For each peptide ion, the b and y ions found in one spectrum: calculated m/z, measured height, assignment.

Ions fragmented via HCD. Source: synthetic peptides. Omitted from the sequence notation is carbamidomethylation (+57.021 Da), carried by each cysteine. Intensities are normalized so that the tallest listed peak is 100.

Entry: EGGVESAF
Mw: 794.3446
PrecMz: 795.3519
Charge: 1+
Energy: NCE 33
mz_values: [166.086, 187.071, 237.123, 244.093, 324.155, 343.161, 453.198, 472.204, 559.236, 630.273]
intensity_values: [79, 17, 55, 100, 18, 89, 19, 25, 12, 10]
ion: ["y1", "b2", "y2", "b3", "y3", "b4", "y4", "b5", "b6", "b7"]

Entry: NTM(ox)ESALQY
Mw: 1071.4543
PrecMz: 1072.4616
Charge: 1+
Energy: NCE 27
mz_values: [216.098, 310.140, 363.133, 492.176, 579.208, 650.245, 763.329, 857.371, 891.388]
intensity_values: [17, 22, 45, 85, 45, 100, 97, 11, 35]
ion: ["b2", "y2", "b3", "b4", "b5", "b6", "b7", "y7", "b8"]

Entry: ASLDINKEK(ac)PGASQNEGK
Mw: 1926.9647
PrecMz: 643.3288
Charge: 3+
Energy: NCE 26
mz_values: [159.076, 204.134, 272.160, 387.187, 444.215, 447.220, 500.271, 521.282, 529.267, 575.278, 598.320, 614.314, 633.838, 657.836, 662.310, 714.857, 733.348, 742.409, 771.400, 790.369, 828.913, 871.452, 885.455, 887.422, 928.971, 1041.557, 1057.527, 1186.570]
intensity_values: [11, 5, 2, 14, 82, 3, 5, 11, 6, 3, 2, 2, 2, 6, 15, 41, 7, 3, 39, 17, 73, 9, 35, 100, 9, 26, 4, 3]
ion: ["b2", "y2", "b3", "b4", "y9(2+)", "y4", "b5", "b9(2+)", "y10(2+)", "y5", "b11(2+)", "b6", "b12(2+)", "y12(2+)", "y6", "y13(2+)", "y7", "b7", "y14(2+)", "y8", "y15(2+)", "b8", "y16(2+)", "y9", "y17(2+)", "b9", "y10", "y11"]

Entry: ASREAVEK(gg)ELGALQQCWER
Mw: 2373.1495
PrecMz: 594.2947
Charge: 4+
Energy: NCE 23
mz_values: [159.076, 175.119, 304.162, 307.666, 325.639, 372.188, 389.669, 444.220, 452.569, 453.698, 490.241, 493.257, 510.240, 515.257, 532.950, 557.778, 574.269, 575.636, 614.326, 628.979, 642.831, 650.271, 678.349, 734.891, 743.368, 768.378, 778.330, 798.921, 816.402, 862.950, 880.923, 906.389, 942.965]
intensity_values: [3, 9, 7, 4, 7, 7, 14, 2, 8, 15, 39, 7, 8, 9, 14, 11, 6, 13, 50, 8, 9, 55, 100, 77, 23, 4, 63, 58, 4, 14, 4, 17, 8]
ion: ["b2", "y1", "y2", "b6(2+)", "y4(2+)", "b7(2+)", "y5(2+)", "b4", "b12(3+)", "y6(2+)", "y3", "b8(2+)", "y7(2+)", "b5", "b14(3+)", "b9(2+)", "y9(2+)", "b15(3+)", "b6", "b16(3+)", "b11(2+)", "y4", "b12(2+)", "b13(2+)", "b7", "y18(3+)", "y5", "b14(2+)", "y12(2+)", "b15(2+)", "y13(2+)", "y6", "b16(2+)"]